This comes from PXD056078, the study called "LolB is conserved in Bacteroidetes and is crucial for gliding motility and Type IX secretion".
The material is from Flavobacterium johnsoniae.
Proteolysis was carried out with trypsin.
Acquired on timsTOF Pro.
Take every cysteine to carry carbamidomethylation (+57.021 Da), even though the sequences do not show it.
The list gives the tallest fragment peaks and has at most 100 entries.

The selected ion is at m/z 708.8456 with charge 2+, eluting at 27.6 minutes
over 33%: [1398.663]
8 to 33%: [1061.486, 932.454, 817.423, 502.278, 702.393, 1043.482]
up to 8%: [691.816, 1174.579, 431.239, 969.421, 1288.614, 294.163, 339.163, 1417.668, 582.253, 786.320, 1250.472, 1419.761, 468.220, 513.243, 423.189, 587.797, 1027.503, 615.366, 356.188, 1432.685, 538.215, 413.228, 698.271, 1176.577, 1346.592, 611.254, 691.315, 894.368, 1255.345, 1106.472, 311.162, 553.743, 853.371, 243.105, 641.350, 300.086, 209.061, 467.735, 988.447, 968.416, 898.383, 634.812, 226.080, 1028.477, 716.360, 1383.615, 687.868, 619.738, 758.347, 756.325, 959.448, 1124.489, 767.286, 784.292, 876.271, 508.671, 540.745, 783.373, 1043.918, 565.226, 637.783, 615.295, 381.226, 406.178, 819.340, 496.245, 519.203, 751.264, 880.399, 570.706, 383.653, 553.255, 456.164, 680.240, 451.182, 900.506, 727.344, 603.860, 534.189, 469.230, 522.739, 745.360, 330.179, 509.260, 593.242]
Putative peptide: QNLEDDSLAHFK
Chance of being right: 99%
PTMs: none
Chemical formula: C61H93N17O22
Mass error: +6.0 ppm
Cleavages seen: 9 of 11
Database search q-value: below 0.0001
Source protein: Cytochrome P450 (Fjoh_1643, A5FJE6)
Position in protein: 333-344
Taxon: Flavobacterium johnsoniae
Neutral mass: 1415.677 Da
Labelled peaks: {"226.080": "b2-NH3", "243.105": "b2", "339.163": "b3-NH3", "356.188": "b3", "413.228": "y3-H2O", "431.239": "y3", "502.278": "y4", "522.739": "y9-NH3 2+", "553.255": "b10-H2O 2+", "553.743": "b10-NH3 2+", "582.253": "b5-H2O", "587.797": "y10 2+", "615.366": "y5", "698.271": "b6-NH3", "702.393": "y6", "817.423": "y7", "898.383": "b8-NH3", "932.454": "y8", "968.416": "b9-H2O", "969.421": "b9-NH3", "1043.482": "y9-H2O", "1061.486": "y9", "1106.472": "b10-NH3", "1174.579": "y10", "1288.614": "y11"}